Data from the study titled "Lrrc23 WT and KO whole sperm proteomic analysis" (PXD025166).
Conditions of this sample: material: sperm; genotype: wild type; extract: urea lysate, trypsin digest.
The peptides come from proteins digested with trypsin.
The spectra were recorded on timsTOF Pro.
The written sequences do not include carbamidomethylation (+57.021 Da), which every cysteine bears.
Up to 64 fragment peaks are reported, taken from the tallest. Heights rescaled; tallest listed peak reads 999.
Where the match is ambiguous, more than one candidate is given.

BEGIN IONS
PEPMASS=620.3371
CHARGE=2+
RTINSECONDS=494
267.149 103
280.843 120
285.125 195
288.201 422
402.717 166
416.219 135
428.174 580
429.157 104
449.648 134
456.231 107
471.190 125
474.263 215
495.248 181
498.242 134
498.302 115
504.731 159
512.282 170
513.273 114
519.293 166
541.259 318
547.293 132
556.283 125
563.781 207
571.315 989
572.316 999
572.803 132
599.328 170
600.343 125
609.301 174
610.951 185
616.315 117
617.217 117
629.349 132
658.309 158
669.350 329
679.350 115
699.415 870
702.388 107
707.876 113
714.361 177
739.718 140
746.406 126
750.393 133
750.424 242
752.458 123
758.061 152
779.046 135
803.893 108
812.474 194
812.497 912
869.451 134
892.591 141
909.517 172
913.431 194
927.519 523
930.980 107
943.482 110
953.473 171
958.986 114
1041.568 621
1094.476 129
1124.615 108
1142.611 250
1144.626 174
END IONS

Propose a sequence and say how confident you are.
PTNDLKPGELR
ID confidence: almost certain

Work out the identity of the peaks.
571.32 y5, 812.50 y7, 699.42 y6, 1041.57 y9, 428.17 b4, 927.52 y8, 288.20 y2, 669.35 b6, 541.26 b5, 1142.61 y10, 474.26 y4, 909.52 y8-H2O, 512.28 y9-H2O++, 1124.62 y10-H2O

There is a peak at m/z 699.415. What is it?
Ion: y6. m/z: 699.415. Corresponds to the last 6 residues (KPGELR), charge 1+.